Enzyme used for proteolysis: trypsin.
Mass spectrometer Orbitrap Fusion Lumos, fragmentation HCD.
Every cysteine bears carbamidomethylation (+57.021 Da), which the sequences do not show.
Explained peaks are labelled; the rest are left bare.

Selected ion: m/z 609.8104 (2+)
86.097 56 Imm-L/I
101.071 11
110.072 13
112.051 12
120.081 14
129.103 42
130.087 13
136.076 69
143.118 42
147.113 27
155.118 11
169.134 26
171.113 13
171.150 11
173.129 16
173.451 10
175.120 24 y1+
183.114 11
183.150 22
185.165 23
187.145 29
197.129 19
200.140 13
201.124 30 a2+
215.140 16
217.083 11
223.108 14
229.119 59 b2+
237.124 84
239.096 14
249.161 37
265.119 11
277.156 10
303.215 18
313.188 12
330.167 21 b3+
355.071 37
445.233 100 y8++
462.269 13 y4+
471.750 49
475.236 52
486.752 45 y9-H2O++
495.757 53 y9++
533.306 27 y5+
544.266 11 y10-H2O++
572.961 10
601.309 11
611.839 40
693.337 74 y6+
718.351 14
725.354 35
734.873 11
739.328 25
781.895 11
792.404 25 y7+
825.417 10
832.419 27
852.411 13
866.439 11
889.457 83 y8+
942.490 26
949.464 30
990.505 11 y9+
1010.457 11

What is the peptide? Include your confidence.
LDTPVCATSVR
Estimated confidence: 99%

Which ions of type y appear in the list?
y1, y4, y5, y6, y7, y8 and y9.

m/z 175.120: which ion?
It is y1+ at m/z 175.120: the last residue (R), charge 1+.

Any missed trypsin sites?
No, none.